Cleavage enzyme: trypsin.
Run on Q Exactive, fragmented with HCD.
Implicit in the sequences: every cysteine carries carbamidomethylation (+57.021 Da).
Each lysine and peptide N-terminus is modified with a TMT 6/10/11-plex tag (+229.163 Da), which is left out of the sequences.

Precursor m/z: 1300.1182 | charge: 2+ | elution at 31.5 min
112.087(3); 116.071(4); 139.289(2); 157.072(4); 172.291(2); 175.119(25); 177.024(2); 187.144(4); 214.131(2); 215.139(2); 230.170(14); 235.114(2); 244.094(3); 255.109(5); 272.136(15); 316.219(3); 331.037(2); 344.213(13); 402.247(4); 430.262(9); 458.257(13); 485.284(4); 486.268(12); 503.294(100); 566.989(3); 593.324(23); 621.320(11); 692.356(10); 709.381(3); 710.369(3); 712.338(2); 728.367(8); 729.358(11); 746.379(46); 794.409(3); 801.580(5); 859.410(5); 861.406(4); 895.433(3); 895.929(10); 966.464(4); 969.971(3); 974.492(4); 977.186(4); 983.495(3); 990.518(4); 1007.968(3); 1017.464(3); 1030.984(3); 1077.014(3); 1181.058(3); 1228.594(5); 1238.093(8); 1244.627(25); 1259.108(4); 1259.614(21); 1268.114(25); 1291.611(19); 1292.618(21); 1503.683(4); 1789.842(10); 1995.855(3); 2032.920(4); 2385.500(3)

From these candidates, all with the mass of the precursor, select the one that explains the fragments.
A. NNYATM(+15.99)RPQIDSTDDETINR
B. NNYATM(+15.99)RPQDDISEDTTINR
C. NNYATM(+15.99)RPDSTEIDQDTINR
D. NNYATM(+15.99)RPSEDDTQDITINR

Candidate C, NNYATM(+15.99)RPDSTEIDQDTINR. The b and y ions that match come to 8 for A, 9 for B, 12 for C and 8 for D.

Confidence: 0.99
Annotated peaks: Imm-R-NH3 at 112.087, y1 at 175.119, int(TI-CO) at 187.144, int(TI) at 215.139, whole tag at 230.170, int(DQ) at 244.094, y2-NH3 at 272.136, a1 at 316.219, b1 at 344.213, y3 at 402.247, a2 at 430.262, b2 at 458.257, y4-H2O at 485.284, y4-NH3 at 486.268, y4 at 503.294, a3 at 593.324, b3 at 621.320, b4 at 692.356, y6-H2O at 728.367, y6-NH3 at 729.358, y6 at 746.379, y7 at 861.406, y8 at 974.492, b9-CH4SO at 1244.627, precursor-CH4SO²⁺ at 1268.114, y11 at 1291.611, y11+i at 1292.618, y13 at 1503.683